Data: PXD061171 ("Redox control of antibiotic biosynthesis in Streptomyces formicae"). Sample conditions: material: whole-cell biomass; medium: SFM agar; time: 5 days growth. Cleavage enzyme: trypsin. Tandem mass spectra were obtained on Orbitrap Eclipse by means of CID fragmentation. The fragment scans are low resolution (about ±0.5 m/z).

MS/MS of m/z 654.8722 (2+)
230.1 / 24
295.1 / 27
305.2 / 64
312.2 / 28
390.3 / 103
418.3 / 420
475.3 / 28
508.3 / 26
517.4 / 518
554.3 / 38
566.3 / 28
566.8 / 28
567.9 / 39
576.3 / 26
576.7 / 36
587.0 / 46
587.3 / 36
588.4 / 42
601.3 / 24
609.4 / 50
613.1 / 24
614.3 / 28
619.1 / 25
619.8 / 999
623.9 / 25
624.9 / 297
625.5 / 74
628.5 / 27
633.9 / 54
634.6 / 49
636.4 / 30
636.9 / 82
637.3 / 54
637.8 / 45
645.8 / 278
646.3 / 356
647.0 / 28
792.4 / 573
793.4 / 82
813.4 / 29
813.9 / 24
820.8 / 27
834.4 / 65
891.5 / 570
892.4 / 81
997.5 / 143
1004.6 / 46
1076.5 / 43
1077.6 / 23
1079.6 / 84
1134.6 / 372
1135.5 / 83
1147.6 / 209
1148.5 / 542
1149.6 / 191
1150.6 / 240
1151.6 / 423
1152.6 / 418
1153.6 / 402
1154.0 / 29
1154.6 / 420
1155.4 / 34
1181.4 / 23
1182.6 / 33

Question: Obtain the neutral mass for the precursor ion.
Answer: It comes to 1307.730 Da, via (m/z − 1.00728) × 2.

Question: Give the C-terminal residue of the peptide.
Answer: R, arginine.

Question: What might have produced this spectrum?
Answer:
* (tmtpro)-IVPGYYHR (prob. 95%)

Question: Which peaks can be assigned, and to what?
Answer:
* 792.4 = y6
* 891.5 = y7
* 517.4 = b2
* 418.3 = b1
* 1134.6 = b7
* 646.3 = precursor-18(2+)
* 997.5 = b6
* 390.3 = a1
* 1135.5 = b7 iso1
* 793.4 = y6 iso1
* 892.4 = y7 iso1
* 834.4 = b5
* 475.3 = y3
* 614.3 = b3
* 312.2 = y2
* 295.1 = y2-17

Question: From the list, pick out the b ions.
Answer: b1, b2, b3, b5, b6 and b7.

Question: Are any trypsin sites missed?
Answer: It has none.